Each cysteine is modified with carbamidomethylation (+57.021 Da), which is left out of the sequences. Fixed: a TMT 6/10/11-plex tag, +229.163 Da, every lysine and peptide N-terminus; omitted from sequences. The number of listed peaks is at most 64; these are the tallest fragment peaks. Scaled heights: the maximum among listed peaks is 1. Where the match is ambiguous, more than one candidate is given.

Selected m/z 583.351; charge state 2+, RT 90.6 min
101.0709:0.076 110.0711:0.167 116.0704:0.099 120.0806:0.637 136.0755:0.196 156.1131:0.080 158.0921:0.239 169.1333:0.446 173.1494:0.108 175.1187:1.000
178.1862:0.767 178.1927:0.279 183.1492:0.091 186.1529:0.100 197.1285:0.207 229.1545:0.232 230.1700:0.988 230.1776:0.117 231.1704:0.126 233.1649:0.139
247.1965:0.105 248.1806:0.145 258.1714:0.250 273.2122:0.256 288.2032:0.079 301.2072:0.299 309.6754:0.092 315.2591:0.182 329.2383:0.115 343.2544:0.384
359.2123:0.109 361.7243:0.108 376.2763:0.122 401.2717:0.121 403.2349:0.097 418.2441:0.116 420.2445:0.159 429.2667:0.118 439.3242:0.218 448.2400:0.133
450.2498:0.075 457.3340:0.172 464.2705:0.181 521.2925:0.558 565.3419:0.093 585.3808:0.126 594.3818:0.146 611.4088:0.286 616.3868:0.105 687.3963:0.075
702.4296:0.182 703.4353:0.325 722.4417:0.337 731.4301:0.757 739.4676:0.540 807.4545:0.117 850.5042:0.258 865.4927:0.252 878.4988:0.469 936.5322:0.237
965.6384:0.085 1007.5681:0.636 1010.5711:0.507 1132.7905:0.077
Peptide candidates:
1. AYGPLFLR - high
PTMs: only the fixed ones; Calculated mass: 1164.6858 Da; Bond coverage: 6 of 7; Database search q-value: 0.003; From protein: Matrix remodeling-associated protein 8 (MXRA8, Q9BRK3); Species: Homo sapiens
Peak annotations: 175.1187 [y1] | 288.2032 [y2] | 702.4296 [y6] | 865.4927 [y7] | 301.2072 [b1] | 464.2705 [b2] | 521.2925 [b3] | 731.4301 [b5] | 878.4988 [b6] | 158.0921 [y1-NH3] | 418.2441 [y3-NH3] | 273.2122 [a1] | 703.4353 [a5] | 850.5042 [a6] | 120.0806 [Imm-F] | 136.0755 [Imm-Y] | 230.1700 [tag ion]

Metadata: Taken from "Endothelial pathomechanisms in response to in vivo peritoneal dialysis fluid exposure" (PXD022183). Species sampled: Homo sapiens. The digestion used trypsin. Mass spectrometer: Q Exactive. Fragmentation method: HCD.